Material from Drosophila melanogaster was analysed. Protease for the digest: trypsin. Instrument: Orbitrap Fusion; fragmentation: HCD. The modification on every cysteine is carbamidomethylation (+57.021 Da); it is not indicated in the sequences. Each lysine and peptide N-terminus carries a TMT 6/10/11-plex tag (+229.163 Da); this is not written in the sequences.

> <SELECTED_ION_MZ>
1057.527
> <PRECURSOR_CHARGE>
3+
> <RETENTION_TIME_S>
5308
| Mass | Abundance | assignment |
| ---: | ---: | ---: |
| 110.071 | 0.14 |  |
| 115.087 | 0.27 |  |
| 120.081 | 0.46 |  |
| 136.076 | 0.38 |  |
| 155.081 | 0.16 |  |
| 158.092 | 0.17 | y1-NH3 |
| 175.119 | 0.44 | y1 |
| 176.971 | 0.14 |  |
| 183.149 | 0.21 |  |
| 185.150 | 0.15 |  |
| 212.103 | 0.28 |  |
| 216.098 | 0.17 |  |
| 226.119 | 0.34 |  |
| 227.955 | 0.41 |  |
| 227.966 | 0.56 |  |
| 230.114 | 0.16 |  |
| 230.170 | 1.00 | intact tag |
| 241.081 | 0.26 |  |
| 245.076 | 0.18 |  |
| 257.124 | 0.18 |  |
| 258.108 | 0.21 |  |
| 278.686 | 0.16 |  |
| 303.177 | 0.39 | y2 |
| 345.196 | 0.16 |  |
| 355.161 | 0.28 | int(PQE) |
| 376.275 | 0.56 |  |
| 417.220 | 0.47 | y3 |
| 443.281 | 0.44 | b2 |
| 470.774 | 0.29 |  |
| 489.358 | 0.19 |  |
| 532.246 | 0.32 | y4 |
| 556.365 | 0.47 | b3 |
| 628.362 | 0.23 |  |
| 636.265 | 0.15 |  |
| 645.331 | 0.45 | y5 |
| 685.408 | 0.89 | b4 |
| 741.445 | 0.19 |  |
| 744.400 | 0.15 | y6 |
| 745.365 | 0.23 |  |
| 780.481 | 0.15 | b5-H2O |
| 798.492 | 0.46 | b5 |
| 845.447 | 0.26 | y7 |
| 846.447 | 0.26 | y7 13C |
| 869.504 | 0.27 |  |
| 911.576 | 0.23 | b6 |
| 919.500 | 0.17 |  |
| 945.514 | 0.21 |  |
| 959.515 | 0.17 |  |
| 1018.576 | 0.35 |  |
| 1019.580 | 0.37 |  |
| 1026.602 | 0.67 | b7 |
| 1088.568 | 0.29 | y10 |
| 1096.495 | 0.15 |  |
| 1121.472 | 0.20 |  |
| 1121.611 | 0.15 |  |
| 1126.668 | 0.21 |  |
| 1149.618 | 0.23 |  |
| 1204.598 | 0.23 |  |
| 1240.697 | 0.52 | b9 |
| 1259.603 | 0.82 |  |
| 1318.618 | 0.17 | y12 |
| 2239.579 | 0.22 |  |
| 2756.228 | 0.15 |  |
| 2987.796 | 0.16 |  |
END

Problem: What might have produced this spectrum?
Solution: NVIELLDVDPQEEEDDGSVTVLDNQR (prob. 99%)